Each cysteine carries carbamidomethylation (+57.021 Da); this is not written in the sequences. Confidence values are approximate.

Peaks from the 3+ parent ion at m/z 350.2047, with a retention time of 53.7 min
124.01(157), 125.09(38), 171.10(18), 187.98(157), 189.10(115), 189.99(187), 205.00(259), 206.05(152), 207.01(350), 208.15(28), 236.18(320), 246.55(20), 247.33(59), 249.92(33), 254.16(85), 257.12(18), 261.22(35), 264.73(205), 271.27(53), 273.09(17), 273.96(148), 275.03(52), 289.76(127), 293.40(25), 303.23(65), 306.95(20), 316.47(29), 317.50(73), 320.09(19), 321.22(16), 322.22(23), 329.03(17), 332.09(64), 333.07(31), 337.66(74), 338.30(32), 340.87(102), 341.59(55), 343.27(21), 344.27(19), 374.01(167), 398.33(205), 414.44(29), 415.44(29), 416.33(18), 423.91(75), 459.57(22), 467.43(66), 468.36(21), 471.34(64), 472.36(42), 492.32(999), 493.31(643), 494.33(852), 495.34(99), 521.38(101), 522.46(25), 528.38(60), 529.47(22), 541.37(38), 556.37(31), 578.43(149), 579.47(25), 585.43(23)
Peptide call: RPGPIGPAGAR, 99%
Modified residues: none
Elemental formula: C45H77N17O12
Precursor mass error: -1.4 ppm
Matched intensity: 29%
Bonds covered: 6 of 10
Protein match: Alpha2 chain of type I collagen (COL1A2, A0A1S7J1Y9)
Residues: 476-486
Protein's organism: Sus scrofa
Peak assignments: y4 2+ (187.98), b4 2+ (205.00), y5 2+ (236.18), b2 (254.16), y6 2+ (264.73), b6 2+ (289.76), y3 (303.23), b8 2+ or y4 (374.01), y9 2+ (398.33), y5 (471.34), b5 (521.38), b5 iso1 (522.46), y6 (528.38), y6 iso1 (529.47), b6 (578.43), b6 iso1 (579.47)

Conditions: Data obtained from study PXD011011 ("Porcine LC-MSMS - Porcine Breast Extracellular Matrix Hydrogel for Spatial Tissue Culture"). Sampled organism(s): Sus scrofa domesticus. Recorded for this sample: material: decellularized breast fatty tissue extracellular matrix. Proteins were digested with trypsin. Source instrument: LTQ Orbitrap Elite. The fragment scans are low resolution (about ±0.5 m/z).